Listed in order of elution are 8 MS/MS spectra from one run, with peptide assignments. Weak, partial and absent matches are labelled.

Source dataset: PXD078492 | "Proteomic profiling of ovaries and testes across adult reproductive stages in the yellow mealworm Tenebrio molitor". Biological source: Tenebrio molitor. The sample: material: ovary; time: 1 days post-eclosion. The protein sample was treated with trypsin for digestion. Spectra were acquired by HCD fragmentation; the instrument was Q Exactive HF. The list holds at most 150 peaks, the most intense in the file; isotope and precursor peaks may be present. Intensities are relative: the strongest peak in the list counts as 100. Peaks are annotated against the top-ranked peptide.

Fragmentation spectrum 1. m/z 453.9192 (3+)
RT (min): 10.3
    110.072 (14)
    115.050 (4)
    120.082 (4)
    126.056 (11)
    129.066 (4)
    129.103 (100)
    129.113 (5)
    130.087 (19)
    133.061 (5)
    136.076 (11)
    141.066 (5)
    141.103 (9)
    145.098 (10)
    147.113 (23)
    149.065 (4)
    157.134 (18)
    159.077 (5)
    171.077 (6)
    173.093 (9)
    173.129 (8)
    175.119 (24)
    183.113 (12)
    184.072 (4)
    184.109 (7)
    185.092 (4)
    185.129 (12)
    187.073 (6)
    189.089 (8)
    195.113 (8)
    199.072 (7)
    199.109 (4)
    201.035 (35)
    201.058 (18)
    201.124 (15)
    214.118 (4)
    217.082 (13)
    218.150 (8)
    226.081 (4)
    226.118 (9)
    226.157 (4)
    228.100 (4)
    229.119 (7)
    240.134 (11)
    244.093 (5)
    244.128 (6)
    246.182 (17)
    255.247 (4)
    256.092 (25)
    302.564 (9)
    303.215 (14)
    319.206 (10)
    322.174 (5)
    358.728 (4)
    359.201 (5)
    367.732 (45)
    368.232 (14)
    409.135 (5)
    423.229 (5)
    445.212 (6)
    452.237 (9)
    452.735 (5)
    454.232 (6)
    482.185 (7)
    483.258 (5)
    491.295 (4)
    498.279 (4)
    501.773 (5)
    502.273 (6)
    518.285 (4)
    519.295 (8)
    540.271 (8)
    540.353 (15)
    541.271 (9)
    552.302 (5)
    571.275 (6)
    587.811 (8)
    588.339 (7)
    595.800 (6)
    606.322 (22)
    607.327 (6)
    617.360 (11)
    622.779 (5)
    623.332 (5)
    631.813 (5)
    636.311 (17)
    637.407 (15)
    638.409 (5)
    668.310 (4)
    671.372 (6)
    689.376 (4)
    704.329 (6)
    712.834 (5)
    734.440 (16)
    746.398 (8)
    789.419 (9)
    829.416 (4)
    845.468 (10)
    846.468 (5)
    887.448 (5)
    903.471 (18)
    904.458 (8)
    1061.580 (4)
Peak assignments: y1 +R 175.119, y2 +K 303.215, y6 789.419, y7 +N 903.471, y7^2 452.237, y8^2 +V 501.773, y9^2 +T 552.302, y10^2 +A 587.811, y11^2 +A 623.332, b2 +IA 185.129, b7 671.372, a2 157.134, Imm-R 129.113, y7^2 isotope 452.735, y8^2 isotope 502.273
Possible identities:
  IAATVNTQEQKR picked at isotope +1: good, 90%
Molecular formula: C56H99N19O20 | Calculated mass: 1357.7314 Da | Bonds covered: 9 of 11 | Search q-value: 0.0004 | Source protein: mitogen-activated protein kinase kinase (GEV33_005386, A0A8J6HNC8) | Location: 618-629 | Protein's organism: Tenebrio molitor

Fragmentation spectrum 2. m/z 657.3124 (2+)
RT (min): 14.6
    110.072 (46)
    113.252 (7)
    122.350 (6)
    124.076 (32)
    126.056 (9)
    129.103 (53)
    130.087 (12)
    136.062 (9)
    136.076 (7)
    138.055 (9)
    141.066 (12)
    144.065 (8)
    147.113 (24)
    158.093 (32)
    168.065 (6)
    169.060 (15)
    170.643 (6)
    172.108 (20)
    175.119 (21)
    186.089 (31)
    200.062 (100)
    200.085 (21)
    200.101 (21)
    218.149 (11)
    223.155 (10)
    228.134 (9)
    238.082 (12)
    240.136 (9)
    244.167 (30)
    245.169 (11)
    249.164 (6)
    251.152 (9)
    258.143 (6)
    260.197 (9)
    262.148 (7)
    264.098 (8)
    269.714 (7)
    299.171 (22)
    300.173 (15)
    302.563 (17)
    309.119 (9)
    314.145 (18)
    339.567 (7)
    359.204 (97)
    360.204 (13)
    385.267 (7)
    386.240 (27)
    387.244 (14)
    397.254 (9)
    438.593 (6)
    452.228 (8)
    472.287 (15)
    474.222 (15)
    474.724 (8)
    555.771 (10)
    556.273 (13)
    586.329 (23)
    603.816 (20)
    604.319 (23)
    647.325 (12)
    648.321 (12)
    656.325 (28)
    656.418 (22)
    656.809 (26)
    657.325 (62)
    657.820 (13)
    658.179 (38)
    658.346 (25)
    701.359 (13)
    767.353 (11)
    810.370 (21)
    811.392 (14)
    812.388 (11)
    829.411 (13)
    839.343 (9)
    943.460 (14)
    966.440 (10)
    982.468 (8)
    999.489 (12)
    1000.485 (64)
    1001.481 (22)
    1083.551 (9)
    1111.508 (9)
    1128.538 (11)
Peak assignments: y1 +R 175.119, y2 +S 262.148, y3 +P 359.204, y4 +L 472.287, y5 +N 586.329, y6 +N[+0.9840] 701.359, y7 +Q 829.411, y8 +N 943.460, y9 +G 1000.485, y10 +Q 1128.538, b2 +NA 186.089, b3 +Q 314.145, y9-H2O 982.468, y10-NH3 1111.508, y10-H2O^2 555.771, b2-NH3 169.060, a2 158.093, y3 isotope 360.204, y10-H2O^2 isotope 556.273, y9 isotope 1001.481
Possible identities:
  NAQGNQN[+0.9840]NLPSR: good, 90%
  NAQGNQNN[+0.9840]LPSR: speculative, 5%
Molecular formula: C51H84N20O21 | Calculated mass: 1312.6120 Da | Mass error: -1.3 ppm | Bonds covered: 10 of 11 | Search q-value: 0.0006 | Source protein: Nipped-B protein (GEV33_009693, A0A8J6HFA6) | Location: 2573-2584 | Protein's organism: Tenebrio molitor

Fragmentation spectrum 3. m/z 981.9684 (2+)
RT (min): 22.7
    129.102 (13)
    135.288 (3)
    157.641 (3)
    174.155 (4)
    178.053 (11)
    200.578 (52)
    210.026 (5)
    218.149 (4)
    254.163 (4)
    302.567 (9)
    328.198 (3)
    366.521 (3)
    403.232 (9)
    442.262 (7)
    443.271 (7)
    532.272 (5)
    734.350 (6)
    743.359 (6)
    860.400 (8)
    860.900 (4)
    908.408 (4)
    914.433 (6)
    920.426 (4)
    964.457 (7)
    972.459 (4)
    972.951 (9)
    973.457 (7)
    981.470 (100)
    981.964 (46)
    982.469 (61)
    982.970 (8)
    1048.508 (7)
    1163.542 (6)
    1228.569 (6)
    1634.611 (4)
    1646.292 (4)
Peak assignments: y2 +AK 218.149, y4 +GQ 403.232, y5 +E 532.272, y7 +AM 734.350, y9 +AD 920.426, y10 +K 1048.508, y11 +D 1163.542, y16^2 860.400, b8 914.433, b11 +KAD 1228.569, b17^2 908.408, y1-H2O 129.102, y3-H2O 328.198, precursor-H2O^2 972.459, precursor-NH3^2 972.951, precursor^2 981.470, y16^2 isotope 860.900, precursor-NH3^2 isotope 973.457, precursor^2 isotope 981.964, precursor^2 2nd isotope 982.469, precursor^2 3rd isotope 982.970
Possible identities:
  LEKDNAQDKADAMEGQAK picked at isotope +1: firm, 99%
Molecular formula: C79H132N24O32S | Calculated mass: 1960.9160 Da | Bonds covered: 9 of 17 | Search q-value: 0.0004 | Source protein: Tropomyosin (GEV33_007527, A0A482D3R9) | Location: 13-30 | Protein's organism: Tenebrio molitor

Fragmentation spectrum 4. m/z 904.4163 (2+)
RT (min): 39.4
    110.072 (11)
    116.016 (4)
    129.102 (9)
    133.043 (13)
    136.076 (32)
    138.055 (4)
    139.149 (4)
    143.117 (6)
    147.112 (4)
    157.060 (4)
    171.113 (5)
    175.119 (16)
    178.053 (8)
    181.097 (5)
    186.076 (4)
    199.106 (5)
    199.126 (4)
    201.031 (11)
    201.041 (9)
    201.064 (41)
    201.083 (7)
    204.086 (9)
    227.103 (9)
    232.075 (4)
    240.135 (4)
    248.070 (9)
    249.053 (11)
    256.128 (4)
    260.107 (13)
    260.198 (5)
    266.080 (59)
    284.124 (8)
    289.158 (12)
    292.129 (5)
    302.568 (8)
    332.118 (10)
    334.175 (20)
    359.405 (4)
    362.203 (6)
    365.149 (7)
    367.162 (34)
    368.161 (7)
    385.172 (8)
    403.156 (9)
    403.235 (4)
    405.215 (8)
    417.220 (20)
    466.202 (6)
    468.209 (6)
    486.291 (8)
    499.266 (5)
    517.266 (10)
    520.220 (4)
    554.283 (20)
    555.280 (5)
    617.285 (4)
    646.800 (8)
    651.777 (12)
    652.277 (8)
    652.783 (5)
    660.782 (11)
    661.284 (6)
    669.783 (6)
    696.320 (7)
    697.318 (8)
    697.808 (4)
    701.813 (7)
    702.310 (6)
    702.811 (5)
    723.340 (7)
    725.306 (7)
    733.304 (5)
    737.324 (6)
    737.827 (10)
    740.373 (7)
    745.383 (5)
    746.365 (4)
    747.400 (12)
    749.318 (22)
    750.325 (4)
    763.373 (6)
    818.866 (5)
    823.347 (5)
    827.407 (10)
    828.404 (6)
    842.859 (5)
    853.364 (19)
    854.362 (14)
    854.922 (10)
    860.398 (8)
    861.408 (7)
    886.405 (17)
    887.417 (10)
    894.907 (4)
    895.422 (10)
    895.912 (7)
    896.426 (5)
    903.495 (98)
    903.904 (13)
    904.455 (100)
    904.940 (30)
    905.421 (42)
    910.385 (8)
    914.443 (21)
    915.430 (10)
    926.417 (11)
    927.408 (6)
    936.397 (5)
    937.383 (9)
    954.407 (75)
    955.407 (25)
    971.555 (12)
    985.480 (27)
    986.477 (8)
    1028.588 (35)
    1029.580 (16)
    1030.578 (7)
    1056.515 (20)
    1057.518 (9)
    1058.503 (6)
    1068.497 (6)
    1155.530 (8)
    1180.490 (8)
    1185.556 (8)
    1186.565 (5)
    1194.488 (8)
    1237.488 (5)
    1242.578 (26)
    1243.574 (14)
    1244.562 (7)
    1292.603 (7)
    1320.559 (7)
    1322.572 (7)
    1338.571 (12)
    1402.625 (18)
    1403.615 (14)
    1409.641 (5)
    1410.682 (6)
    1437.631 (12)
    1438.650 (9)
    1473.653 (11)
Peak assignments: y1 +R 175.119, y2 +N 289.158, y4 +GA 417.220, y5 +H 554.283, y7 +SV 740.373, y8 +S 827.407, y9 +S 914.443, y10 +A 985.480, y11 +A 1056.515, y12 +E 1185.556, y13 +G 1242.578, y14 +C[+57.0215] 1402.625, y14^2 701.813, y15 +A 1473.653, y15^2 737.324, y16^2 +Y 818.866, b2 +GL 171.113, b3 +Y 334.175, b4 +A 405.215, y7-NH3 723.340, b7-H2O 733.304, a2 143.117, precursor-H2O^2 894.907, Imm-H 110.072, Imm-C(cam) 133.043, Imm-Y 136.076, y14^2 isotope 702.310, y14^2 2nd isotope 702.811, y15^2 isotope 737.827, y8 isotope 828.404, y10 isotope 986.477, y11 isotope 1057.518, y12 isotope 1186.565, y13 isotope 1243.574
Possible identities:
  GLYAC[+57.0215]GEAASSSVHGANR picked at isotope +1: firm, 99%
Molecular formula: C73H115N25O27S | Calculated mass: 1805.8115 Da | Bonds covered: 14 of 17 | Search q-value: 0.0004 | Source protein: Succinate dehydrogenase [ubiquinone] flavoprotein subunit, mitochondrial (GEV33_012372, A0A8J6L3J6) | Location: 1098-1115 | Protein's organism: Tenebrio molitor

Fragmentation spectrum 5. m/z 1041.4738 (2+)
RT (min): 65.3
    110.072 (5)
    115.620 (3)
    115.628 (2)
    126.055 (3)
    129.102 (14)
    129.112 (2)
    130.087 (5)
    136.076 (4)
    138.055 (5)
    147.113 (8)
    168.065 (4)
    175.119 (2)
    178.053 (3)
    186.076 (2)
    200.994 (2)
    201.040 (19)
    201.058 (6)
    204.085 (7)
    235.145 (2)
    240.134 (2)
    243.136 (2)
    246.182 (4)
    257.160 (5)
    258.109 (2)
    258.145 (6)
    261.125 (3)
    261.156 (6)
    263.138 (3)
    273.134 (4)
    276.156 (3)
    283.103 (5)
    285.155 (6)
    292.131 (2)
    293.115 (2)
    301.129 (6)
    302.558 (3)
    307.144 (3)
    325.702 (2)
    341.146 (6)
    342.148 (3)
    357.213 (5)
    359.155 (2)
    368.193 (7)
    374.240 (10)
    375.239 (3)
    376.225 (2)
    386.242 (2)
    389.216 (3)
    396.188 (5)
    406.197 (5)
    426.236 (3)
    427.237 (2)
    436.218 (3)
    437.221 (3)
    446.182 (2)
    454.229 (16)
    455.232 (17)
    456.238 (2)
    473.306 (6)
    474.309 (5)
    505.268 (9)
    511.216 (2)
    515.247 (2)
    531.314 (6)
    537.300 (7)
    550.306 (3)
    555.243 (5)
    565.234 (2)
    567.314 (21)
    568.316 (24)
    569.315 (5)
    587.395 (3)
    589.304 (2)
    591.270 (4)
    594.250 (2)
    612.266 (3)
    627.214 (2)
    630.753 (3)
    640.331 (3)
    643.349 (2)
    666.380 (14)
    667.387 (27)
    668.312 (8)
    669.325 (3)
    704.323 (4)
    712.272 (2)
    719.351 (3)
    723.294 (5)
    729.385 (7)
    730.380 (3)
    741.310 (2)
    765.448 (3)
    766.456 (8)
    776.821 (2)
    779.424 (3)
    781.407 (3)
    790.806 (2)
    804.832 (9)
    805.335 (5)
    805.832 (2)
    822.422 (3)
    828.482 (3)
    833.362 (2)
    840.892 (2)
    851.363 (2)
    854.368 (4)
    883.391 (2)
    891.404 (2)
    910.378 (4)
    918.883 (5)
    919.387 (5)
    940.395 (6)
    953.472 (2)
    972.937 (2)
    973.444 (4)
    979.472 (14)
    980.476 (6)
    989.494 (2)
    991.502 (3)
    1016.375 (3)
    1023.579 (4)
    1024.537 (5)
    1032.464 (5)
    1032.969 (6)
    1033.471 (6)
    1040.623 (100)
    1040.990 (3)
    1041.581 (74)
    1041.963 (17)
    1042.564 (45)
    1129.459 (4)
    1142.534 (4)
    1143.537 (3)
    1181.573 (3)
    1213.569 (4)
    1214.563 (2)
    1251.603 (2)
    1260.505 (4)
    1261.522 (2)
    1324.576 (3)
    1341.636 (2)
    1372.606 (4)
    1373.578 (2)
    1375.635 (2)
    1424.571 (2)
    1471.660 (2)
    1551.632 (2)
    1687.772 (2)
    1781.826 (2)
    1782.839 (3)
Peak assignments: y1 +K 147.113, y2 +V 246.182, y5 +GVE 531.314, y7 +YQ 822.422, y8 +M 953.472, y10 +DL 1181.573, y11 +H[+57.0215] 1375.635, y14 +YNE 1781.826, y14^2 891.404, y15^2 +Y 972.937, b2 +HY 301.129, b7 1016.375, b8 +L 1129.459, b8^2 565.234, b9 +M 1260.505, b9^2 630.753, b11 +YQ 1551.632, b12^2 +G 804.832, b13^2 +V 854.368, b14^2 +E 918.883, y1-H2O 129.102, y1-NH3 130.087, y3-H2O 357.213, b3-H2O 446.182, b14-NH3^2 910.378, a2 273.134, precursor-H2O^2 1032.464, Imm-H 110.072, Imm-Y 136.076, b12^2 isotope 805.335, b12^2 2nd isotope 805.832, b14^2 isotope 919.387, y15^2 isotope 973.444, precursor-H2O^2 isotope 1032.969, precursor-H2O^2 2nd isotope 1033.471, y14 isotope 1782.839
Possible identities:
  HYYNEH[+57.0215]DLMYQGVEVK: tentative, 50%
  HYYNE[+57.0215]HDLMYQGVEVK: speculative, 20%

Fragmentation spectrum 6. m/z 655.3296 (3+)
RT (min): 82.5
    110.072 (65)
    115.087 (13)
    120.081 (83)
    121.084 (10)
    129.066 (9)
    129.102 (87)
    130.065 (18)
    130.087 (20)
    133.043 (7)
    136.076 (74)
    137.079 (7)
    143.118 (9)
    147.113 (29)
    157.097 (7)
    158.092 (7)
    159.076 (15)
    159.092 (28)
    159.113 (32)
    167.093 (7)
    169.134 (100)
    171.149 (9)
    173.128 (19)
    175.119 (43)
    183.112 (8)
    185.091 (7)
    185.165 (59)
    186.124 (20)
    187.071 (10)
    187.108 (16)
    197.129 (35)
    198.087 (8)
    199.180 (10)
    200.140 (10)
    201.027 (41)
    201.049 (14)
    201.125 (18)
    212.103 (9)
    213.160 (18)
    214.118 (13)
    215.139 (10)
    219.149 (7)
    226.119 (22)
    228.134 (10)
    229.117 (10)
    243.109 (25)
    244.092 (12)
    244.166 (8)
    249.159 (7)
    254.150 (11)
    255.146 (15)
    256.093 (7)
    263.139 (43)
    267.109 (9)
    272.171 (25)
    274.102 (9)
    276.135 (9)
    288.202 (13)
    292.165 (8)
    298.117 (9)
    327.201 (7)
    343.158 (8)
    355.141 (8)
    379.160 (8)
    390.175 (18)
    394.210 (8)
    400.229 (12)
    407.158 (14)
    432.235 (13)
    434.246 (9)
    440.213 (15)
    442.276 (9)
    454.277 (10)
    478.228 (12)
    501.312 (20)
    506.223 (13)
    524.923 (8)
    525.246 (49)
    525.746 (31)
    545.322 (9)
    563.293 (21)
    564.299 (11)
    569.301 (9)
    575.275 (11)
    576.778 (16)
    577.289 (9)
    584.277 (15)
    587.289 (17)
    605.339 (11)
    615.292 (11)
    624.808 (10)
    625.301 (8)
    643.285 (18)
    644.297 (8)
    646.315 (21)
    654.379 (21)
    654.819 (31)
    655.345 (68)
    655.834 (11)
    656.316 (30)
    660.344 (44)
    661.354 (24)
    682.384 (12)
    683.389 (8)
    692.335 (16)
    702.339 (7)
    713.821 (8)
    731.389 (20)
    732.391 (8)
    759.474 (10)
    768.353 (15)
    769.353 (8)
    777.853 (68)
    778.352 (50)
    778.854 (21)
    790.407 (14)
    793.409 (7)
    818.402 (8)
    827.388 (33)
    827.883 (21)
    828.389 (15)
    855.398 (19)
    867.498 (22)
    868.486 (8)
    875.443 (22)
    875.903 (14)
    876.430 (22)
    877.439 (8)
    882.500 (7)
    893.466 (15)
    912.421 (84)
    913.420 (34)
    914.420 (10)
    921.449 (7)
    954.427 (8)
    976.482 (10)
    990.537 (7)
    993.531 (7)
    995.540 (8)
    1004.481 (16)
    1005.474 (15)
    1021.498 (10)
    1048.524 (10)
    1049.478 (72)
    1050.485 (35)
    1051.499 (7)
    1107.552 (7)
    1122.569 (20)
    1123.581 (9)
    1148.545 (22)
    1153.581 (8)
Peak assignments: y1 +R 175.119, y2 +P 272.171, y4 +GA 400.229, y5 +Y 563.293, y6 +E 692.335, y7 +Y 855.398, y8 +G 912.421, y9 +H 1049.478, y9^2 525.246, y10 +V 1148.545, y12^2 +DY 713.821, y14^2 +GA 777.853, y15^2 +V 827.388, y16^2 +P 875.903, y16^3 584.277, b2 +LV 213.160, y1-NH3 158.092, y2-NH3 255.146, a2 185.165, int. GAP 226.119, int. VGA 228.134, int. GAD 244.092, int. PVG 254.150, int. VGAD 343.158, int. GADY 407.158, int. PVGAD 440.213, Imm-H 110.072, Imm-Y 136.076, Imm-Y isotope 137.079, y9^2 isotope 525.746, y5 isotope 564.299, y14^2 isotope 778.352, y14^2 2nd isotope 778.854, y15^2 isotope 827.883, y15^2 2nd isotope 828.389, y8 isotope 913.420, y8 2nd isotope 914.420, y9 isotope 1050.485
Possible identities:
  LVPVGADYVHGYEYGAPR picked at isotope +1: firm, 99%
Molecular formula: C91H131N23O26 | Calculated mass: 1961.9636 Da | Bonds covered: 13 of 17 | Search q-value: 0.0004 | Source protein: Apolipophorin (GEV33_002527, A0A8J6HTA6) | Location: 2546-2563 | Protein's organism: Tenebrio molitor

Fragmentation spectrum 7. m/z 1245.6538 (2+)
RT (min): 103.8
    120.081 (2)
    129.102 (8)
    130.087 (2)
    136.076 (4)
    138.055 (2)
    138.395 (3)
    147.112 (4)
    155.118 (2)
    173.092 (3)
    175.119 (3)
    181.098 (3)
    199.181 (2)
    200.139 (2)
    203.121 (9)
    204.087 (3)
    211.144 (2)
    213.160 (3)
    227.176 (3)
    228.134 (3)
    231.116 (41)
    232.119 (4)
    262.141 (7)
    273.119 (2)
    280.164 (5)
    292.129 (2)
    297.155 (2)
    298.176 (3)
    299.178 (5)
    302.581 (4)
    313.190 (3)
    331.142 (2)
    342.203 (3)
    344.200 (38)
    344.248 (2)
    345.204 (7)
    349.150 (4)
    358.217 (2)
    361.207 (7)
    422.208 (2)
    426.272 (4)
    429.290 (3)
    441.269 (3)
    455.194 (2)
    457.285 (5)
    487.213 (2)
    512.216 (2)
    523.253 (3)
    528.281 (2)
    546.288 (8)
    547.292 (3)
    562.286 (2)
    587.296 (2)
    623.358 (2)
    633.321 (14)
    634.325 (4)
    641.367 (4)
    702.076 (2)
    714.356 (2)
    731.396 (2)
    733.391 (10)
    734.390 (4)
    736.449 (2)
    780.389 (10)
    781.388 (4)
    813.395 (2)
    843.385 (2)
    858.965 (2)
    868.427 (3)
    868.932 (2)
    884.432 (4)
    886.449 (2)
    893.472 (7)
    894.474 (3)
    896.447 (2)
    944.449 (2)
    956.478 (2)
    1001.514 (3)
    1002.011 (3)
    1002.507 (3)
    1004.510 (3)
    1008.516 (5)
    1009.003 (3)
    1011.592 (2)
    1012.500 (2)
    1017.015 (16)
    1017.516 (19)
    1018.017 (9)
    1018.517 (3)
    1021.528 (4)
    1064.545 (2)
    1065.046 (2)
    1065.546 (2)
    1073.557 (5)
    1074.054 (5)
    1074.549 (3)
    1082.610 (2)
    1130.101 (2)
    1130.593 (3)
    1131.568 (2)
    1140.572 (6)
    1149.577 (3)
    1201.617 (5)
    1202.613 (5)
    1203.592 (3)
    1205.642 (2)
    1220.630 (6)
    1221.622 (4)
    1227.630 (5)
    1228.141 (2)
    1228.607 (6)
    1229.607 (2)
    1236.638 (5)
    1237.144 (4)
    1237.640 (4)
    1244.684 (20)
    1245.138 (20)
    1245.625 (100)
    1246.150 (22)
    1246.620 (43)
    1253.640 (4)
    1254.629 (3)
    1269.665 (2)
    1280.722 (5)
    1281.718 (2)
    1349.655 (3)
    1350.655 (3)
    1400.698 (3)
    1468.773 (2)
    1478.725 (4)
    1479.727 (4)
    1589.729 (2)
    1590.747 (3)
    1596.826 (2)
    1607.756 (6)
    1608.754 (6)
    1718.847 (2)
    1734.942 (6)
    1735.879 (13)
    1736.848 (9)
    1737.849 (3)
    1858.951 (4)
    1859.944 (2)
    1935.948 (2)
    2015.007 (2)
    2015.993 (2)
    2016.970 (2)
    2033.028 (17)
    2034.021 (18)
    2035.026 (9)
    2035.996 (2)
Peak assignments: y1 +K 147.112, y2 +D 262.141, y3 +V 361.207, y5 +GQ 546.288, y6 +S 633.321, y7 +F 780.389, y8 +L 893.472, y9 +Q 1021.528, y10 +Q 1149.577, y11 +A 1220.630, y12 +E 1349.655, y13 +E 1478.725, y14 +E 1607.756, y15^2 +K 868.427, y17 +TV 1935.948, y18 +P 2033.028, y18^2 1017.015, y19^2 +L 1073.557, y20^2 +I 1130.101, b2 +VM 231.116, b3 +I 344.200, b4 +L 457.285, b9 1011.592, b11 +EE 1269.665, b13 +AQ 1468.773, b14 +Q 1596.826, y1-H2O 129.102, y1-NH3 130.087, y5-H2O 528.281, y9-NH3 1004.510, y10-H2O 1131.568, y11-H2O 1202.613, y11-NH3 1203.592, y14-H2O 1589.729, y14-NH3 1590.747, y15-NH3 1718.847, y18-H2O 2015.007, y19-H2O^2 1064.545, b7-H2O 736.449, a2 203.121, a4 429.290, precursor-NH3^2 1236.638, int. IL-CO 199.181, int. QV-CO 200.139, int. LP 211.144, int. IL 227.176, int. QV 228.134, int. SGQ 273.119, int. PTV-H2O 280.164, int. FSG 292.129, int. PTV 298.176, int. MIL 358.217, int. PTVK 426.272, Imm-F 120.081, b2 isotope 232.119, b3 isotope 345.204, y5 isotope 547.292, y6 isotope 634.325, y7 isotope 781.388, y15^2 isotope 868.932, y8 isotope 894.474, y18^2 isotope 1017.516, y18^2 2nd isotope 1018.017, y18^2 3rd isotope 1018.517, y19-H2O^2 isotope 1065.046, y19-H2O^2 2nd isotope 1065.546, y19^2 isotope 1074.054, y19^2 2nd isotope 1074.549, y20^2 isotope 1130.593, precursor-NH3^2 isotope 1237.144, precursor-NH3^2 2nd isotope 1237.640, y12 isotope 1350.655, y13 isotope 1479.727, y14 isotope 1608.754, y18 isotope 2034.021, y18 2nd isotope 2035.026
Possible identities:
  VMILPTVKEEEAQQLFSGQVDK picked at isotope +1: firm, 99%
Molecular formula: C110H181N27O36S | Calculated mass: 2488.2883 Da | Bonds covered: 18 of 21 | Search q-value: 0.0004 | Source protein: 1-Cys peroxiredoxin (GEV33_013510, A0A8J6H714) | Location: 185-206 | Protein's organism: Tenebrio molitor

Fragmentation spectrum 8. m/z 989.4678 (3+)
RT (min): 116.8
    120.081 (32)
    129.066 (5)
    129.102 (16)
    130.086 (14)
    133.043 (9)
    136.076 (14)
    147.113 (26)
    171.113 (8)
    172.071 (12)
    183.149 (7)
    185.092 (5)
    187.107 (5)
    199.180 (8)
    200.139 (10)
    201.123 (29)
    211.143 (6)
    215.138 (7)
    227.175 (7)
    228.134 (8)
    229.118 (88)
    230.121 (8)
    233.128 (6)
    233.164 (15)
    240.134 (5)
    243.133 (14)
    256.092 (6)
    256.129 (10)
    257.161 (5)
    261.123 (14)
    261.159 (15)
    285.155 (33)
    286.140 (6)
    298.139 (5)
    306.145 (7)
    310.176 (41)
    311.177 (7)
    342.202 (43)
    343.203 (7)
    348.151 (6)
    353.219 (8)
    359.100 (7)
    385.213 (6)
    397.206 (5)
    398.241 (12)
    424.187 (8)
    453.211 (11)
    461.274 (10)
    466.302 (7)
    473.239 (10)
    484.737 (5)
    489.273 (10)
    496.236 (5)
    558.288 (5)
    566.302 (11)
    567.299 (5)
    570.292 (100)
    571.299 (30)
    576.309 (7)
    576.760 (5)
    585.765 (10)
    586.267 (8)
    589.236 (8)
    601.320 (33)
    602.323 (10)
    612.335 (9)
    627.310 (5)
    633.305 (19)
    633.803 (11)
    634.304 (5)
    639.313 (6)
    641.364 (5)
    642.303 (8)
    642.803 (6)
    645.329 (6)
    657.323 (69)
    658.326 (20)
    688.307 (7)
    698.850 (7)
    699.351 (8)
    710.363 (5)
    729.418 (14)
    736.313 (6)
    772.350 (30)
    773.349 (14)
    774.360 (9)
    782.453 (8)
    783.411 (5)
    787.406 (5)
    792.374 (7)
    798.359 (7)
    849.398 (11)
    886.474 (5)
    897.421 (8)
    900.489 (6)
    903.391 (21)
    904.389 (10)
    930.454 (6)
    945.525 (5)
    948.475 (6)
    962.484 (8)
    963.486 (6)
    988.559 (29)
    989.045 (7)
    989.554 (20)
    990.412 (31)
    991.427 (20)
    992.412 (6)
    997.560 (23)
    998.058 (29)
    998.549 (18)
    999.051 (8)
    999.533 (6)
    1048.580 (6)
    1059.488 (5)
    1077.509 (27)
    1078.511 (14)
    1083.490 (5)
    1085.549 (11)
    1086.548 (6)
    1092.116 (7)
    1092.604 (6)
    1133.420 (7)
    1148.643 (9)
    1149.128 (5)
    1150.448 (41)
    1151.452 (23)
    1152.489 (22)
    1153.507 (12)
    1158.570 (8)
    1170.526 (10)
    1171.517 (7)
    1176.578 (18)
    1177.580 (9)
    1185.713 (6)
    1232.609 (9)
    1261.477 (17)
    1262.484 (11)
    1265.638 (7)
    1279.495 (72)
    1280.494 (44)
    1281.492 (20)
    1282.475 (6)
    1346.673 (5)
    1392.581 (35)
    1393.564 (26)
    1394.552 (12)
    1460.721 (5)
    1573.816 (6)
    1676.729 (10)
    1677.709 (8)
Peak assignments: y1 +K 147.113, y2 +Y 310.176, y3 +Y 473.239, y4 +P 570.292, y5 +S 657.323, y6 +D 772.350, y7 +M 903.391, y9 +C[+57.0215]S 1150.448, y10 +E 1279.495, y11 +I 1392.581, y14 +GNL 1676.729, b2 +VE 229.118, b3 +L 342.202, b4 +F 489.273, b7 +SSE 792.374, b8 +G 849.398, b9 +L 962.484, b10 +D 1077.509, b11 +V 1176.578, b13 +LG 1346.673, b14 +N 1460.721, b15 +L 1573.816, y1-H2O 129.102, y1-NH3 130.086, y5-H2O 639.313, y9-NH3 1133.420, y10-H2O 1261.477, b5-H2O 558.288, b6-H2O 645.329, b11-H2O 1158.570, a2 201.123, a4 461.274, int. GL 171.113, int. GN 172.071, int. SP 185.092, int. LI-CO 199.180, int. NL-CO 200.139, int. EL-CO 215.138, int. LI 227.175, int. NL 228.134, int. PY-CO 233.128, int. LF-CO 233.164, int. EL 243.133, int. PY 261.123, int. LF 261.159, int. LGN 285.155, int. GLD 286.140, int. LGNL 398.241, int. PYY 424.187, Imm-F 120.081, Imm-C(cam) 133.043, Imm-Y 136.076, b2 isotope 230.121, y2 isotope 311.177, b3 isotope 343.203, y4 isotope 571.299, y5 isotope 658.326, y6 isotope 773.349, y7 isotope 904.389, b9 isotope 963.486, b10 isotope 1078.511, y9 isotope 1151.452, b11 isotope 1177.580, y10-H2O isotope 1262.484, y10 isotope 1280.494, y10 2nd isotope 1281.492
Possible identities:
  VELFSSEGLDVLGNLIEC[+57.0215]SMDSPYYK picked at isotope +1: firm, 99%
Molecular formula: C131H201N29O45S2 | Calculated mass: 2964.3773 Da | Bonds covered: 21 of 25 | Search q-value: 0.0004